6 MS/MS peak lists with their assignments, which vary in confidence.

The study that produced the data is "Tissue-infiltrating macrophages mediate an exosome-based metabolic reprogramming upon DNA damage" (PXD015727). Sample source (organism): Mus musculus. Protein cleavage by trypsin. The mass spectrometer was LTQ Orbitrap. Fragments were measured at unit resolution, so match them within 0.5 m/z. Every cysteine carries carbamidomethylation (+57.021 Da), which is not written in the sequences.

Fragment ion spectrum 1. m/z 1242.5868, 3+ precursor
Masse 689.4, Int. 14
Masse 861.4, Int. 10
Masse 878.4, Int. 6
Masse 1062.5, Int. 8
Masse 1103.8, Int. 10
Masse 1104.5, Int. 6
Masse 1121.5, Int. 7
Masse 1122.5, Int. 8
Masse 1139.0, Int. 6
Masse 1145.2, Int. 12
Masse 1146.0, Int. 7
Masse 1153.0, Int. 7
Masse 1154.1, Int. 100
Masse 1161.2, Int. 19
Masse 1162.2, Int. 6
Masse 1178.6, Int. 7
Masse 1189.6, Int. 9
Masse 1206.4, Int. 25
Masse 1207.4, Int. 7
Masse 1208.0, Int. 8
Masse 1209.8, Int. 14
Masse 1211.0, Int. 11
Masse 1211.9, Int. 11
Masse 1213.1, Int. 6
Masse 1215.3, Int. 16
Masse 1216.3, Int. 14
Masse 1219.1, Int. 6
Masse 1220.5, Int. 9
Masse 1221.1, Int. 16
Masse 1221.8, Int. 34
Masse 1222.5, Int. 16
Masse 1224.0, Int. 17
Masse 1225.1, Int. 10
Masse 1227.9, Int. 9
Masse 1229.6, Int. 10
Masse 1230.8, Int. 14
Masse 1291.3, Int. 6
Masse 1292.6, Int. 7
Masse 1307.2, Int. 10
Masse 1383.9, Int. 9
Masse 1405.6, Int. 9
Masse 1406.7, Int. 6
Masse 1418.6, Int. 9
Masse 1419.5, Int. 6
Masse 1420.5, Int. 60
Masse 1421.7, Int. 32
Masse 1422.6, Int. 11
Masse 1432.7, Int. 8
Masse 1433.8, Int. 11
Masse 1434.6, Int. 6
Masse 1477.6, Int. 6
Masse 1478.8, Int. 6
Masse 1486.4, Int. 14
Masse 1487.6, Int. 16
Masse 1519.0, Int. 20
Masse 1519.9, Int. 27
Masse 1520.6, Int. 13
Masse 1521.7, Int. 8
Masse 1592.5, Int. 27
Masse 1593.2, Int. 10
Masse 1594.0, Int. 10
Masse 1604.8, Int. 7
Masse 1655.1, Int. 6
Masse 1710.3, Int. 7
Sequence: ALENDPDCRHVIPM[Oxidation]NPNTDDLFNAVGDGIVLCK (confidence 0.90)
Error: +2.7 ppm; Share of listed intensity explained: 35%; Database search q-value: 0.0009; Source protein: Plastin-2 (Lcp1, Q61233)
Fragment ions: [(689.4, "y(6)+"), (861.4, "y(8)+"), (1103.8, "b(19)++"), (1145.2, "y(11)+ or y(21)-NH3++"), (1161.2, "b(20)++"), (1209.8, "y(22)++"), (1219.1, "y(32)+++"), (1291.3, "b(22)++"), (1292.6, "y(12)+"), (1383.9, "b(24)++"), (1405.6, "y(13)+"), (1406.7, "y(13)+ M+1"), (1420.5, "b(12)+"), (1421.7, "b(12)+ M+1"), (1486.4, "y(26)++"), (1519.0, "b(27)++"), (1520.6, "y(14)+"), (1521.7, "y(14)+ M+1"), (1592.5, "y(28)++"), (1710.3, "b(31)++")]

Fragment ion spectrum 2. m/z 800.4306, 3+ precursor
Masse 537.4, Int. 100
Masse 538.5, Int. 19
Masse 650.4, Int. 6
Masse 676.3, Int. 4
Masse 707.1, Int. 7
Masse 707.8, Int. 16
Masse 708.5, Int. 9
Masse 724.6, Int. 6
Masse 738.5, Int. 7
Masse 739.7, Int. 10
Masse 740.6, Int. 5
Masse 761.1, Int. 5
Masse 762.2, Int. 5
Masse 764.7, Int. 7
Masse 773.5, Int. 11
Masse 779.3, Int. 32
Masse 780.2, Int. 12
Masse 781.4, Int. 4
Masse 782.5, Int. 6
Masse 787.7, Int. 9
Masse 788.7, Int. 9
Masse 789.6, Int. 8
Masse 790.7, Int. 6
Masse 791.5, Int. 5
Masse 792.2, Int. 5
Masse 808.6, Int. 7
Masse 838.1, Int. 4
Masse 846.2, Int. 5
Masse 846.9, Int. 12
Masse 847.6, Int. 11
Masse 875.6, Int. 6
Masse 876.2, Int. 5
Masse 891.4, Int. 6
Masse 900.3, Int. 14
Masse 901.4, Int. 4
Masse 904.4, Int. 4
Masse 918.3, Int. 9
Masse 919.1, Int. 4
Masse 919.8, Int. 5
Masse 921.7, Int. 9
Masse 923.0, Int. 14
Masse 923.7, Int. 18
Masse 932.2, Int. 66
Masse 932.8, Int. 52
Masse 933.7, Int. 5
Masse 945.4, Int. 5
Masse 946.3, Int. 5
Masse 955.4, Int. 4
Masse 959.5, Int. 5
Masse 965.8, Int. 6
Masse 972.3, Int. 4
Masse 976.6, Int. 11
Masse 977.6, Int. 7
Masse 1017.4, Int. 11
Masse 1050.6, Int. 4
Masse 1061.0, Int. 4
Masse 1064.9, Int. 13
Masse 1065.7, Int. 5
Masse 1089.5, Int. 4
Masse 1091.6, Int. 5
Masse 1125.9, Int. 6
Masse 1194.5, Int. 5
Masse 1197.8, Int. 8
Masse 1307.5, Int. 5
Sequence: AM[Oxidation]TKDNNLLGKFELTGIPPAPR (confidence 0.99)
Error: +0.9 ppm; Share of listed intensity explained: 43%; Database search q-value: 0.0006; Source protein: Heat shock cognate 71 kDa protein (Hspa8, P63017)
Fragment ions: [(537.4, "y(5)+"), (538.5, "y(5)+ M+1"), (739.7, "y(14)-H2O++ or b(13)++"), (787.7, "b(14)-H2O++"), (791.5, "b(7)+"), (808.6, "y(8)+"), (846.9, "b(15)++"), (875.6, "b(16)++"), (904.4, "b(8)+"), (921.7, "y(9)+"), (923.0, "b(17)-H2O++"), (932.2, "b(17)++"), (976.6, "y(18)++"), (1050.6, "y(10)+"), (1064.9, "b(20)++"), (1197.8, "y(11)+")]

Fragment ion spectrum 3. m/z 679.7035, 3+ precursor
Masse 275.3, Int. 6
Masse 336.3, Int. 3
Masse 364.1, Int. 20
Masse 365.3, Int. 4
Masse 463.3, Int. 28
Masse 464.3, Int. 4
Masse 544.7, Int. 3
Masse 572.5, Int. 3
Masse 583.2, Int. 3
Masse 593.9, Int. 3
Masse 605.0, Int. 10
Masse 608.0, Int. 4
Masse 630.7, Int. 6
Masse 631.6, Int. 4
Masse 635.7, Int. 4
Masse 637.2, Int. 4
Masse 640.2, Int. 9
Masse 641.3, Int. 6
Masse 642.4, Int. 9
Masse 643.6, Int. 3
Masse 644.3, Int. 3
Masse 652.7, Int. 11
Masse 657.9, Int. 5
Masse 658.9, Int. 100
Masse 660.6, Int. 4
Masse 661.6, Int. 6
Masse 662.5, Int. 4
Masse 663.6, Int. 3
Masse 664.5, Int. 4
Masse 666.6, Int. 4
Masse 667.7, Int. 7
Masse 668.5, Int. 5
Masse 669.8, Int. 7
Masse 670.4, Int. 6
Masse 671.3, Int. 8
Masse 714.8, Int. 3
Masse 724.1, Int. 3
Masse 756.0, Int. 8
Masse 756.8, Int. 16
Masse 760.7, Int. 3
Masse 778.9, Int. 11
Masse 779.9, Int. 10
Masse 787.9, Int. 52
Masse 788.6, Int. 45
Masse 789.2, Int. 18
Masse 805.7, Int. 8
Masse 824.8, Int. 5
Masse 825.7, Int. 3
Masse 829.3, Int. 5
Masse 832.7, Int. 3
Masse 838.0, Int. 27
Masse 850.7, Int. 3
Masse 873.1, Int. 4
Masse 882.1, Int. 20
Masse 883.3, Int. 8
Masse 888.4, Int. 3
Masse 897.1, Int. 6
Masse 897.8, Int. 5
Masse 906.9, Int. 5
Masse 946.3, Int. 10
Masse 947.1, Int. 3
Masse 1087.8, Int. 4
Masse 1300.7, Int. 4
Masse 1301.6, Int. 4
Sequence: [Acetyl]-ALHVPKAPGFAQM[Oxidation]LKDGAK (confidence 0.99)
Error: +0.5 ppm; Share of listed intensity explained: 27%; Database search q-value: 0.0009
Fragment ions: [(275.3, "y(3)+"), (364.1, "b(3)+"), (365.3, "b(3)+ M+1"), (463.3, "b(4)+"), (464.3, "b(4)+ M+1"), (640.2, "y(12)++"), (642.4, "y(18)+++"), (670.4, "b(6)-H2O+"), (787.9, "y(15)++"), (882.1, "b(16)++"), (946.3, "b(18)++")]

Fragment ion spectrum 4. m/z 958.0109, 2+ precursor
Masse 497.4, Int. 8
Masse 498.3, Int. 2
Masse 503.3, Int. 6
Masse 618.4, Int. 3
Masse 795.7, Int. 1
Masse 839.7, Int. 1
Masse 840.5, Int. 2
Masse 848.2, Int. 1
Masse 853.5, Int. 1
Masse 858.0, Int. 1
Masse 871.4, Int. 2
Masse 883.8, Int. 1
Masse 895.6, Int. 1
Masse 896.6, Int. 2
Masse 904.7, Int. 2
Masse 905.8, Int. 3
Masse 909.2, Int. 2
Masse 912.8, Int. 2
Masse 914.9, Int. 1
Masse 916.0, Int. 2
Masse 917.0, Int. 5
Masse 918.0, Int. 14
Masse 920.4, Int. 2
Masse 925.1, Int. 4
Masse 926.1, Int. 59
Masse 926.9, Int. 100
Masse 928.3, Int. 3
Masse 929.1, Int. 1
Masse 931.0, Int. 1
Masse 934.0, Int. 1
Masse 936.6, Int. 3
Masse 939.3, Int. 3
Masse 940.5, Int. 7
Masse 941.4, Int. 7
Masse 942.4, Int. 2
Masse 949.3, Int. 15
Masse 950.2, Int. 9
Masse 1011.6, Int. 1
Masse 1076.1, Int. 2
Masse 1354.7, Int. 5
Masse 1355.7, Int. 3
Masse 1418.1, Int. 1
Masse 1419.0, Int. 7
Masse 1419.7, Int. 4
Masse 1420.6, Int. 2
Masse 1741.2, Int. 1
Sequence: RKPDTIEVQQM[Oxidation]KAQAR (confidence 0.90)
Error: -1.7 ppm; Share of listed intensity explained: 11%; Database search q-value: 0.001
Fragment ions: [(497.4, "b(4)+"), (498.3, "b(4)+ M+1"), (840.5, "b(7)+"), (949.3, "prec-H2O++"), (1419.0, "y(12)+")]

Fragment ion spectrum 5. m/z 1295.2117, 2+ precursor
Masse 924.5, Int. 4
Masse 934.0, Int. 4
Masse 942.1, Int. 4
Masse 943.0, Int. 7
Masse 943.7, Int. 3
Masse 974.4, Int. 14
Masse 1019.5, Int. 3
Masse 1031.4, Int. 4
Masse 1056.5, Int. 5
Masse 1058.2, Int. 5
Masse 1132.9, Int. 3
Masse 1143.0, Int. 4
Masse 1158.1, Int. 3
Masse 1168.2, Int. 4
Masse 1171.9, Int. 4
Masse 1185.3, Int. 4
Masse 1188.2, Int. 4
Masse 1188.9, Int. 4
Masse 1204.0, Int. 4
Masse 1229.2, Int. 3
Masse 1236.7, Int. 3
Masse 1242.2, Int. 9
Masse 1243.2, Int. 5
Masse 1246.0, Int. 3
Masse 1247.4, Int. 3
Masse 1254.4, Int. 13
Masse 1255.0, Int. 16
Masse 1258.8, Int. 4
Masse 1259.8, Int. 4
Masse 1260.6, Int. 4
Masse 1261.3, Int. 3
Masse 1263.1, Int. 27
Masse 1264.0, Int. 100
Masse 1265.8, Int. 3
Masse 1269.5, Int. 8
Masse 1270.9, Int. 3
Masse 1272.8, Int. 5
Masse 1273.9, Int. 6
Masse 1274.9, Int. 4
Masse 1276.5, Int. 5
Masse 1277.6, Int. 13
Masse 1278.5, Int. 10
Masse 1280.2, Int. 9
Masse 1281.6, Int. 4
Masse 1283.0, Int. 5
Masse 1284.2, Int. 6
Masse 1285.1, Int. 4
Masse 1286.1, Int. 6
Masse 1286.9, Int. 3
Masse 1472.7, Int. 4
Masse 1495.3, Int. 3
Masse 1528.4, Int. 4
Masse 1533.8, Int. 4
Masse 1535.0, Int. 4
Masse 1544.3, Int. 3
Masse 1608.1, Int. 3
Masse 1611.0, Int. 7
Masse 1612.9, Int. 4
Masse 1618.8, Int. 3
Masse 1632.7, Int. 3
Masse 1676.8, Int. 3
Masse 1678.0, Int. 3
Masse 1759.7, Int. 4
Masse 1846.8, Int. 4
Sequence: TLTIVDTGIGM[Oxidation]TKADLINNLGTIAK (confidence 0.45); alternatively TLTLVDTGIGM[Oxidation]TKADLINNLGTIAK (confidence 0.45)
Fragment ions, taking the likeliest candidate: [(974.4, "y(19)++"), (1056.5, "y(10)+"), (1533.8, "b(15)+"), (1535.0, "b(15)+ M+1")]

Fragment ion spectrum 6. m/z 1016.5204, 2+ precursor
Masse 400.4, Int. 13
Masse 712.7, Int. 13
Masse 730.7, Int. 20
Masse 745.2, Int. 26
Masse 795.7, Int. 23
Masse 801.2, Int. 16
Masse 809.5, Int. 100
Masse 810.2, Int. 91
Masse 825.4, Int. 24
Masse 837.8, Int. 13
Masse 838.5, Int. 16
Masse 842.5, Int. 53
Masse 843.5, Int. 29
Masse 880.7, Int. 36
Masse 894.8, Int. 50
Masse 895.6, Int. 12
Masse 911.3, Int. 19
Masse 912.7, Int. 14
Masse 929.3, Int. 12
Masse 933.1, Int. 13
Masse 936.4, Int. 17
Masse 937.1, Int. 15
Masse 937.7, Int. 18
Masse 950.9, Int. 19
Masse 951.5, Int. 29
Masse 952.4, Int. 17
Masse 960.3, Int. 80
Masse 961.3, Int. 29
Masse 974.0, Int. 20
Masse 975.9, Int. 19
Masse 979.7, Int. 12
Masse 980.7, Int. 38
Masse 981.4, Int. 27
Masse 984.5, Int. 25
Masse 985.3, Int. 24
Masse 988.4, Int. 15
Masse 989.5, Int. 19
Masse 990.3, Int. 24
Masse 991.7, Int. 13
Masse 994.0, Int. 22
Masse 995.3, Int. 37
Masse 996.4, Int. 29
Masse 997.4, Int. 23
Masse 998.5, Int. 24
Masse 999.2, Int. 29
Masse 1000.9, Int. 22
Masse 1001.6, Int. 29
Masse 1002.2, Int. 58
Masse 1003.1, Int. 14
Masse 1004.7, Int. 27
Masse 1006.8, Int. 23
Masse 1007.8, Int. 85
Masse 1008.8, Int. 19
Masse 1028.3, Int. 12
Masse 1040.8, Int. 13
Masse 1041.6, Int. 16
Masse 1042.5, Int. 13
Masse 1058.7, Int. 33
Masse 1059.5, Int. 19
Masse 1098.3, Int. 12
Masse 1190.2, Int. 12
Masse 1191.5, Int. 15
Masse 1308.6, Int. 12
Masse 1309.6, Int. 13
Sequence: SRRESPESEGPIYEGLIL (confidence 0.99)
Error: -0.5 ppm; Share of listed intensity explained: 27%; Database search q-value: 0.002; Source protein: Vacuolar protein sorting-associated protein 35 (Vps35, Q9EQH3)
Fragment ions: [(400.4, "b(3)+"), (809.5, "b(14)++"), (825.4, "b(7)-NH3+"), (842.5, "b(7)+"), (843.5, "b(7)+ M+1"), (894.8, "y(16)++ or b(16)++"), (911.3, "b(8)-H2O+"), (929.3, "b(8)+"), (1007.8, "prec-H2O++"), (1058.7, "b(9)+"), (1059.5, "b(9)+ M+1"), (1308.6, "b(12)-NH3+")]